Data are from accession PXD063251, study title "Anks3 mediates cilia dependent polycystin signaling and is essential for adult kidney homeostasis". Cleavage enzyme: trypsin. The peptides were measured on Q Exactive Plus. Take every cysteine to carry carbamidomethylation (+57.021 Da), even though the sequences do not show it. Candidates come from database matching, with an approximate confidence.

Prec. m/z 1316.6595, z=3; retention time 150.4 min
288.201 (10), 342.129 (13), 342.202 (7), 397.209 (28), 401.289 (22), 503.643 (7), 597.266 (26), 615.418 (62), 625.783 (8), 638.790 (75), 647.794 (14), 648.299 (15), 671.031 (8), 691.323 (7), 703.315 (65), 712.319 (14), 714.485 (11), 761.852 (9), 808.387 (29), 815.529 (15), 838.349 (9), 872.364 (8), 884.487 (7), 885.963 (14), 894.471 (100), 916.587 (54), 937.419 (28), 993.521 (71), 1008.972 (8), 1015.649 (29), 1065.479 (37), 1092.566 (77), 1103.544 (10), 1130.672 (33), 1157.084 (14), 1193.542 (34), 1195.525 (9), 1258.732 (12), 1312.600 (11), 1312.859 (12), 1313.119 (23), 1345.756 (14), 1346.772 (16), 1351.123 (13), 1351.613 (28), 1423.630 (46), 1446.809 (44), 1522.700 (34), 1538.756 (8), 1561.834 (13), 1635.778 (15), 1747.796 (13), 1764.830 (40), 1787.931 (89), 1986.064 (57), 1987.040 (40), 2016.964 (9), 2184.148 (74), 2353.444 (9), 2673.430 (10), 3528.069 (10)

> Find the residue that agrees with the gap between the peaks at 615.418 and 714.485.
A difference of 99.067 is observed; it matches valine (V), residue mass 99.068.

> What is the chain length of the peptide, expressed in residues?
Residues: 35.

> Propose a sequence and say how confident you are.
VPEPEQQEQQTEVLEPTPTPEDTSQDVTTVTLLLR (confident, 99%)

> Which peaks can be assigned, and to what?
y2 at 288.20, y3 at 401.29, y5 at 615.42, y6 at 714.49, y7 at 815.53, y8 at 916.59, y9 at 1015.65, y10 at 1130.67, y11 at 1258.73, y12 at 1345.76, y13 at 1446.81, y14 at 1561.83, y16 at 1787.93, y16²⁺ at 894.47, y18 at 1986.06, y18²⁺ at 993.52, y20 at 2184.15, y20²⁺ at 1092.57, y21²⁺ at 1157.08, b7 at 808.39, b8 at 937.42, b9 at 1065.48, b10 at 1193.54, b12 at 1423.63, b13 at 1522.70, b14 at 1635.78, b15 at 1764.83, y16-NH3²⁺ at 885.96, b15-NH3 at 1747.80, internal-PED at 342.13, internal-EVL at 342.20, internal-PTPT at 397.21